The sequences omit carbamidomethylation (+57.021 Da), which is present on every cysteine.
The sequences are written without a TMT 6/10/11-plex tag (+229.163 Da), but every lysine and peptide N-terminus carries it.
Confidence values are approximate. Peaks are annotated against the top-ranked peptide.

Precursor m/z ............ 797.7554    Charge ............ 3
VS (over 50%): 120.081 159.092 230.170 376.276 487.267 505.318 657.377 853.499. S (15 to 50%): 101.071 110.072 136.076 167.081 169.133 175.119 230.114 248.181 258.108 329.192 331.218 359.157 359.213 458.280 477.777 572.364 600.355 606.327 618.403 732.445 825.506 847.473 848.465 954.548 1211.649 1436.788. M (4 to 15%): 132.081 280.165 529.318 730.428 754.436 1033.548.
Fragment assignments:
mz,ion
376.276,y1 +K
505.318,y2 +E
618.403,y3 +L
732.445,y4 +N
847.473,y5 +D
1033.548,y6 +W
359.213,b1 +E
487.267,b2 +Q
600.355,b3 +I
657.377,b4 +G
754.436,b5 +P
853.499,b6 +V
954.548,b7 +T
1211.649,b9 +QE
331.218,a1
572.364,a3
825.506,a6
230.114,TQ internal
258.108,QE internal
359.157,TQE internal
101.071,Imm-Q
120.081,Imm-F
159.092,Imm-W
230.170,intact tag
Proposed sequence: EQIGPVTQEFWDNLEK
How sure: highly likely, 85%
Elemental formula: C103[13C]8H169N23[15N]2O33
Precursor error: -3.3 ppm
Explained intensity: 77%
Backbone bonds with an ion: 14 of 15
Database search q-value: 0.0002
Precursor neutral mass: 2390.244 Da
Residues whose order the peaks leave open: Q8-E9

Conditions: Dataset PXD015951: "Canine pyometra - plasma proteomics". The sample was prepared from Canis lupus familiaris. Plasma proteome profiles of dogs with pyometra, a uterine inflammatory disease from secondary bacterial infection, were compared with clinically healthy dogs. Six healthy and six affected bitches were analysed with TMT sixplex labelling, with a pooled internal standard in each set. Lithium-heparin plasma; BCA, reduction (DTT), alkylation (IAA), acetone precipitation, trypsin digestion; TMT sixplex labelling with pooled internal standard at 126; nanoLC C18 50 cm, 120 min gradient; Q Exactive Plus DDA Top8 positive mode, HCD. Recorded for this sample: material: blood plasma. Proteolysis: trypsin. MS instrument: Q Exactive Plus.